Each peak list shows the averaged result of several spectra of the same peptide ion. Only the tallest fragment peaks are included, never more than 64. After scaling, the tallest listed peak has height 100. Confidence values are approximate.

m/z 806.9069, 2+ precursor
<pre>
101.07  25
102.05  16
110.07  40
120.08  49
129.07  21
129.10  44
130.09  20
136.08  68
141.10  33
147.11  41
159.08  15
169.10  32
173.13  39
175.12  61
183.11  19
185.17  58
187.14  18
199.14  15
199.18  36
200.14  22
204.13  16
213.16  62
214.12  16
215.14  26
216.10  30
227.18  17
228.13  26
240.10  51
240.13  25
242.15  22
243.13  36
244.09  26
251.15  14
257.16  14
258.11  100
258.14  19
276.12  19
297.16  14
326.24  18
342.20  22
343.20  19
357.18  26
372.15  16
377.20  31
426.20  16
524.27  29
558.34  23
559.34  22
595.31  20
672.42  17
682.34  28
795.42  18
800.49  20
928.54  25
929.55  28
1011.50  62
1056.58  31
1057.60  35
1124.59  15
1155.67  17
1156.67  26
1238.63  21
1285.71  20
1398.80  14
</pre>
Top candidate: SSTVNISELSAFTEK, probability 99%
PTMs: none
Explained intensity: 31%
Bond coverage: 10 of 14
Source protein: AsmA family protein YicH (yicH, P31433)
Taxon: Escherichia coli
Residues whose order the peaks leave open: S1-T3, S7-E8, T13-E14
Fragment assignments: imm E (102.05), imm F (120.08), y1-H2O (129.10), y1-NH3 (130.09), y1 (147.11), b3-H2O (258.11), y2-H2O (258.14), b3 (276.12), b4-H2O (357.18), y3 (377.20), y4 (524.27), y5 (595.31), y6 (682.34), y7 (795.42), y9 (1011.50), y10 (1124.59), y11 (1238.63)

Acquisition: Organism(s): Escherichia coli. Ion dissociation was performed by HCD.